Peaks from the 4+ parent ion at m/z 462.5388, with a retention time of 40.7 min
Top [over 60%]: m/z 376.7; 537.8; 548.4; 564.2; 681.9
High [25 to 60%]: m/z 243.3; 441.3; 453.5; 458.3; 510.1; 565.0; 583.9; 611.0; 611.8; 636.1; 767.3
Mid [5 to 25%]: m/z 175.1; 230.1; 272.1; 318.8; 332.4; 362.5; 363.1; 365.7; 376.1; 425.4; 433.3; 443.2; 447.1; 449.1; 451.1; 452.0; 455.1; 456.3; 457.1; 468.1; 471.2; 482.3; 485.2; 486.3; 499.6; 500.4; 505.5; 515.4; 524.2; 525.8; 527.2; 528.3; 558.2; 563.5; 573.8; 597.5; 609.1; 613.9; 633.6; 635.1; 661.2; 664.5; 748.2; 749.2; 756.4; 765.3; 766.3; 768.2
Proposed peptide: (tmt)-VRPVAPPQFVVRPR (confidence 99%)
Modifications: a TMT 6/10/11-plex tag on the N-terminus
Elemental formula: C83[13C]4H144N25[15N]O18
Theoretical neutral mass: 1846.1256 Da
Share of listed intensity explained: 42%
Bond coverage: 10 of 13
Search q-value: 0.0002
Protein: Roundabout homolog 2 (Robo2, Q7TPD3)
Position in protein: 312-325
Protein's organism: Mus musculus
Measured neutral mass: 1846.126 Da
Stretches of unproven order: V1-R2, P7-Q8, V11-R12
Fragment matches: 175.1 [y1], 243.3 [b2++], 272.1 [y2], 376.7 [b5++], 425.4 [b6++], 458.3 [precursor-H2O++++], 485.2 [b2], 486.3 [b2 isotope], 527.2 [y4], 537.8 [b8++], 548.4 [y9++], 583.9 [y10++], 611.8 [b9++], 633.6 [y11++], 661.2 [b10++], 681.9 [y12++], 756.4 [y6-NH3]

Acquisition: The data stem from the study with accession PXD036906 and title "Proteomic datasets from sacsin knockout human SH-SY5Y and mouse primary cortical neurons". The sample material stems from Mus musculus. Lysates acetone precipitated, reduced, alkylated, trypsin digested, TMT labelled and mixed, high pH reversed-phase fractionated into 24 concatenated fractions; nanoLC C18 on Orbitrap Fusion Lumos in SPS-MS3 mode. Proteins were digested with trypsin. Method used for fragmentation: CID. Expect fragment mass errors of up to 0.5 m/z.